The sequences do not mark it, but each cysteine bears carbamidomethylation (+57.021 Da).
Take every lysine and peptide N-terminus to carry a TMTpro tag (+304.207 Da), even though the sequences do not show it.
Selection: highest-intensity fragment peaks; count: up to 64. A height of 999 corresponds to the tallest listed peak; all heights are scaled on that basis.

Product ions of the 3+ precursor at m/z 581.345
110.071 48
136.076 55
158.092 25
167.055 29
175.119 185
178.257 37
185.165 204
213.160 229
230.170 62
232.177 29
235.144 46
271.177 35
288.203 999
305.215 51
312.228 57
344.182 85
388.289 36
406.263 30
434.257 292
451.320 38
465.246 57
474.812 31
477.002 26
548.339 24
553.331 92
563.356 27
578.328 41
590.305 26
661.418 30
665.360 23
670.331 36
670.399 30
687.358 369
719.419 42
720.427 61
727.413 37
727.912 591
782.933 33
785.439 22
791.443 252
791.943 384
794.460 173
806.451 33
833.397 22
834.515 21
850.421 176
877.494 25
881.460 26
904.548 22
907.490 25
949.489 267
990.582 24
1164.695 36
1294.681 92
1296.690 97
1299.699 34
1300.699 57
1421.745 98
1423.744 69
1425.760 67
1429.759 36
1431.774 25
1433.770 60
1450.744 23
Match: CISELKDIR
Probability correct: 99%
Modified residues: only the fixed ones
Chemical formula: C63[13C]14H134N16[15N]4O22S
Backbone bonds with an ion: 8 of 8
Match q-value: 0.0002
From protein: Plectin (Plec, Q9QXS1)
Protein's organism: Mus musculus
Precursor neutral mass: 1741.013 Da
Assignments:
288.203 → y2+
727.912 → b7++
175.119 → y1+
465.246 → b1+
305.215 → whole tag
578.328 → b2+
1164.695 → y7+
271.177 → y2-NH3+
474.812 → y5++
670.399 → b6++
661.418 → internal-LKD
907.490 → b5+
158.092 → y1-NH3+
665.360 → b3+

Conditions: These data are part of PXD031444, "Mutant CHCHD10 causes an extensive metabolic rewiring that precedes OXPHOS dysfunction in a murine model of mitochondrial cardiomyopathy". This one is from Mus musculus. Conditions of this sample: material: heart. Enzymatic digestion was performed using trypsin. The spectra come from Orbitrap Fusion Lumos, and fragmentation was by HCD.